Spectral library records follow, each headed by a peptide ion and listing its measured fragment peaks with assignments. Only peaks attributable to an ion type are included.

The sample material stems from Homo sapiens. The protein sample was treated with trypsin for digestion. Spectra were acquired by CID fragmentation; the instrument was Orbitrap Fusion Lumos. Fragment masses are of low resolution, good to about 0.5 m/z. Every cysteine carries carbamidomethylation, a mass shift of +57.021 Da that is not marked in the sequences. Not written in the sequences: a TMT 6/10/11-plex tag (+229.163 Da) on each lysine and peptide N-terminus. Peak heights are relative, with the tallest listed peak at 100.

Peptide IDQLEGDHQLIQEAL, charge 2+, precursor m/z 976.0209
442.2;6 "y4-H2O"
458.2;12 "b2"
459.2;5 "b2 isotope"
460.1;6 "y4"
633.6;38 "b9++"
690.2;79 "b10++"
699.3;5 "b4"
810.8;62 "b12++"
828.4;11 "b5"
829.5;7 "b5 isotope"
875.5;100 "b13++"
951.5;4 "y8"
1000.6;12 "b7"
1001.5;9 "b7 isotope"
1123.5;4 "y10"
1137.5;6 "b8"
1265.8;7 "b9"
1378.8;7 "b10"
1491.7;7 "b11"
Probability correct: 0.99

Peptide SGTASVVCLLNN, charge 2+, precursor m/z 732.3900
247.1;19 "y2"
360.1;8 "y3"
473.2;8 "y4"
546.2;14 "b4"
616.2;19 "y5-NH3 or b5-NH3"
633.3;72 "y5 or b5"
723.5;100 "parent-H2O++"
831.4;81 "y7"
832.4;16 "y7 isotope"
991.3;19 "b8"
1104.7;42 "b9"
1217.7;59 "b10"
Probability correct: 0.99